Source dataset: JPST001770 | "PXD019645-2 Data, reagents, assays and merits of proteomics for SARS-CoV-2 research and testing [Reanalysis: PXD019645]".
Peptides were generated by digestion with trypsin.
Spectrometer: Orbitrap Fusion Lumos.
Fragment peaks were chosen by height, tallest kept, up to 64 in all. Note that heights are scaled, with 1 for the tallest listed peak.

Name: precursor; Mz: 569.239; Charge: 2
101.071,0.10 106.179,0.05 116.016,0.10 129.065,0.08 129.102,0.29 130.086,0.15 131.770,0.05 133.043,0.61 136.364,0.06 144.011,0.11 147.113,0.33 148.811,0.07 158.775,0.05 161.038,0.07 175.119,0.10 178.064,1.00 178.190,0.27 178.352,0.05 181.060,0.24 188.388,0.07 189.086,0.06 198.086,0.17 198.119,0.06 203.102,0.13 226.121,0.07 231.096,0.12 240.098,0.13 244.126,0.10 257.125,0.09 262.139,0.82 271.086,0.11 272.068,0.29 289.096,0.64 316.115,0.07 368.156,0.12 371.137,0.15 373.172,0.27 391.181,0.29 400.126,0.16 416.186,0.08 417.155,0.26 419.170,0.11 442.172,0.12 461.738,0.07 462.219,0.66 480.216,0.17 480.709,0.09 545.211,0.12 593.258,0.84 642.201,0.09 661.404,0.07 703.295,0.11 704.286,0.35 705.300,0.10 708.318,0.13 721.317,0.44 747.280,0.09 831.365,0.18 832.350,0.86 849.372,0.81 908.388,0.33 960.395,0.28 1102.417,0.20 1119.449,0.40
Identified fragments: y(1) +K 147.113, y(2) +D 262.139, y(3) +E 391.181, y(4) +A 462.219, y(5) +M 593.258, y(6) +Q 721.317, y(7) +Q 849.372, b(2) +C(+57.02)Q 289.096, b(3) +Q 417.155, b(4) +Q 545.211, y(1)-H2O 129.102, y(1)-NH3 130.086, y(2)-H2O 244.126, y(3)-H2O 373.172, y(6)-NH3 704.286, y(7)-H2O 831.365, y(7)-NH3 832.350, y(7)-H2O 2+ 416.186, y(8)-H2O 2+ 480.216, y(8)-NH3 2+ 480.709, b(2)-H2O 271.086, b(2)-NH3 272.068, b(3)-NH3 400.126, a(1) 133.043, internal QQ 257.125, internal AED 316.115, immonium Q 101.071
Match: C(+57.02)QQQMAEDK - 99%
Mods: carbamidomethylation on C1; Elemental formula: C43H72N14O18S2; Intensity explained: 63%; Bonds covered: 7 of 8; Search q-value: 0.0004; Neutral mass: 1136.463 Da